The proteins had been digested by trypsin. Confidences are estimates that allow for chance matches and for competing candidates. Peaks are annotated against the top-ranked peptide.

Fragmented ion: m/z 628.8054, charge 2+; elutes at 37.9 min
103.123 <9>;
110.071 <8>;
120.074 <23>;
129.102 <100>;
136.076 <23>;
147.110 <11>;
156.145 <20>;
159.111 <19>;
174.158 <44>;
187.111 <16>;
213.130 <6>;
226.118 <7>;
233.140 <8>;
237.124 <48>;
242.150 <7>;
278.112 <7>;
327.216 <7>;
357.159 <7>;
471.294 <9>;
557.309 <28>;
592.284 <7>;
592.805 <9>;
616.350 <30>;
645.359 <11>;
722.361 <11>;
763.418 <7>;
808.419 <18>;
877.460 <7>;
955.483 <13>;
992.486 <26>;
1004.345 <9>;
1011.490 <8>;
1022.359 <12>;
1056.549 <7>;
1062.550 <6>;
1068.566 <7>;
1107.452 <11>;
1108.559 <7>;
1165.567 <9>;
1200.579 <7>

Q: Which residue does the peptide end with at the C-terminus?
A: That is lysine (K).

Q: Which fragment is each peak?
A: [(147.110, "y1"), (616.350, "y5"), (763.418, "y6"), (877.460, "y7"), (992.486, "y8"), (129.102, "y1-18"), (237.124, "a2"), (357.159, "int(PQM)"), (136.076, "Y immonium")]

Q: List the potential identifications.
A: TYDNFPQMLK
Match confidence: near certain, 99%

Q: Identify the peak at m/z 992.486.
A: m/z 992.486 is labelled y8, which refers to the last 8 residues (DNFPQMLK), charge 1+.